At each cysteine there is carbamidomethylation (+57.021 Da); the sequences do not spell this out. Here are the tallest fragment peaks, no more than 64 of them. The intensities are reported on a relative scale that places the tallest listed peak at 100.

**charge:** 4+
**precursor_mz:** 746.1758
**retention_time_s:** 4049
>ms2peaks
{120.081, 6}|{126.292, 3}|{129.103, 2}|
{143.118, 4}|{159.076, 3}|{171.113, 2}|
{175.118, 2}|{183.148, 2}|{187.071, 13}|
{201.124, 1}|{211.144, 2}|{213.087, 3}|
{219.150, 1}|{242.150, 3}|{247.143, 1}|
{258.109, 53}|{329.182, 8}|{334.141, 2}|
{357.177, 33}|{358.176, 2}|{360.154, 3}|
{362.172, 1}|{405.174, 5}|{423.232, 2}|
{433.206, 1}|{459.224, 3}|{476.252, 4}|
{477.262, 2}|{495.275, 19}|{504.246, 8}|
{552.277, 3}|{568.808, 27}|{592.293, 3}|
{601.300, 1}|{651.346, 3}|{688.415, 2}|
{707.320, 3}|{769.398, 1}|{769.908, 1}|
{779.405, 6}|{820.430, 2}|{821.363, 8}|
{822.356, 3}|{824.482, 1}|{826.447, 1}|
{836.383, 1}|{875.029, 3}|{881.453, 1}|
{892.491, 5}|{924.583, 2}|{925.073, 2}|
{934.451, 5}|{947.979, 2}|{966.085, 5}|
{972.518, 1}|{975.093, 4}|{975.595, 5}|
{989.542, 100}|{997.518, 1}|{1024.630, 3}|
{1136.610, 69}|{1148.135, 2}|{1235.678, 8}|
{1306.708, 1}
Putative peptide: GILPAHVPTLQVLRPGVVTVLNDDGSSVK
ID confidence: highly likely
Modified residues: none
Precursor mass error: +1.1 ppm
Intensity explained: 10%
Bond coverage: 9 of 28
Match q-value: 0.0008
Termini: one end was not made by the enzyme
Labelled peaks:
- 477.262: y5
- 592.293: y6
- 707.320: y7
- 821.363: y8
- 934.451: y9
- 171.113: b2
- 688.415: b7
- 875.029: b17^2+
- 975.093: b19^2+
- 1024.630: b20^2+
- 129.103: y1-H2O
- 966.085: b19-H2O^2+
- 143.118: a2
- 975.595: b19^2+ 13C

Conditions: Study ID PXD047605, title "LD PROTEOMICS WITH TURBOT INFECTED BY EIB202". Taxon: Scophthalmus maximus. Experimental condition: material: liver lipid droplets; time: 48 hours post-injection; treatment: PBS injection (control). The peptides come from proteins digested with trypsin. Run on Q Exactive HF, fragmented with HCD.